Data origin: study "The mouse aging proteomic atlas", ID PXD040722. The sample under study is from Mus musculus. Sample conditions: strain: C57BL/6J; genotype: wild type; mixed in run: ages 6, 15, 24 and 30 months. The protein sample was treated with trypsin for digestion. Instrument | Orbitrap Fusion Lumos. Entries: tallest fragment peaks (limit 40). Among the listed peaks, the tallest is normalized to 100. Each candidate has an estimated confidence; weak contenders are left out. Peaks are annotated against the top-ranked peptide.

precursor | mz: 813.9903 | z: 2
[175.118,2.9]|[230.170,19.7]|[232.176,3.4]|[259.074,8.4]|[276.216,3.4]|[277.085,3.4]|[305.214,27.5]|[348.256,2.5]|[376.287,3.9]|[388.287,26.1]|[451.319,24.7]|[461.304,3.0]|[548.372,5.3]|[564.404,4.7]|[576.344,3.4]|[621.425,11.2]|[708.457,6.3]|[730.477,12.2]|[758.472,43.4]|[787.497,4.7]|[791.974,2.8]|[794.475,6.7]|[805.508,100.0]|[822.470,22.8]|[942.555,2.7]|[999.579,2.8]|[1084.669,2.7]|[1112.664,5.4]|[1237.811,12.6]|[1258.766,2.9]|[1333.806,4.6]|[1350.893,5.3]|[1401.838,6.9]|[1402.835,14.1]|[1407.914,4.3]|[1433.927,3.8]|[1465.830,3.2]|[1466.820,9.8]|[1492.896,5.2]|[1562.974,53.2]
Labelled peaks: 451.319 y1, 564.404 y2, 621.425 y3, 708.457 y4, 805.508 y5, 1237.811 y6, 1350.893 y7, 277.085 b2, 822.470 b4, 787.497 y5-H2O, 1433.927 y8-CH4SO, 259.074 b2-H2O, 758.472 b4-CH4SO, 942.555 b6-CH4SO, 999.579 b7-CH4SO, 1112.664 b8-CH4SO, 794.475 a4, 730.477 internal LK[+304.2071]PS, 305.214 cleaved tag
Top hit: [+42.0106]-SM[+15.9949]LK[+304.2071]PSGLK[+304.2071]
Estimated confidence: confident
Mass error: -0.7 ppm
Cleavages seen: 7 of 8
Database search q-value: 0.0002
Source protein: CAP-Gly domain-containing linker protein 1 (Clip1, Q922J3)
Protein's organism: Mus musculus